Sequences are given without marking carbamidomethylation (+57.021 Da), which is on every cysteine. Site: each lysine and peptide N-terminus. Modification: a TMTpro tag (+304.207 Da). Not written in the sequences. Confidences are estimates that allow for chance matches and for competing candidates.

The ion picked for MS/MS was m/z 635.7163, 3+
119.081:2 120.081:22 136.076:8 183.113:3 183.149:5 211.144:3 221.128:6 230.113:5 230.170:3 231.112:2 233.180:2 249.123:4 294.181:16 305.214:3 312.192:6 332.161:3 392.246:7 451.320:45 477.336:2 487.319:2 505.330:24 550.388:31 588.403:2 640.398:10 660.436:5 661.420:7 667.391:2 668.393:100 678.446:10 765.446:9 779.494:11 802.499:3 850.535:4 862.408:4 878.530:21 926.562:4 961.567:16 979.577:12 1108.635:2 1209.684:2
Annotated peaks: 120.081 (Imm-F), 136.076 (Imm-Y), 183.149 (PL-CO internal), 211.144 (PL internal), 221.128 (TF-CO internal), 230.113 (TQ internal), 231.112 (TF-H2O internal), 249.123 (TF internal), 294.181 (PLT-H2O internal), 305.214 (whole tag), 312.192 (PLT internal), 392.246 (b_1), 451.320 (y_1), 477.336 (a_2), 487.319 (b_2-H2O), 505.330 (b_2), 550.388 (y_2), 640.398 (a_3), 660.436 (y_3-H2O), 661.420 (y_3-NH3), 668.393 (b_3), 678.446 (y_3), 765.446 (b_4), 779.494 (y_4), 850.535 (a_5), 878.530 (b_5), 926.562 (y_5), 961.567 (b_6-H2O), 979.577 (b_6), 1108.635 (b_7-H2O), 1209.684 (b_8-H2O)
What it could be:
1) SLYPLTFTQVK	99%
Error: +0.1 ppm | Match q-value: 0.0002 | Protein match: Beta-galactosidase (Glb1, A6I3N5) | Position in protein: 401-411 | Neutral mass: 1904.127 Da | Residues whose order the peaks leave open: none

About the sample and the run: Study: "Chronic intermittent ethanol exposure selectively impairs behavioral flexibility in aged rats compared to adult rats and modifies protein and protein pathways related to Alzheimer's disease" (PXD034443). Sample from Rattus norvegicus. The sample: material: hippocampus; time: aged (70 weeks old at start); tmt mix: ethanol gavage and water gavage rats; fraction: 22. The enzyme used for digestion was trypsin. The experiment used Q Exactive HF as its mass spectrometer.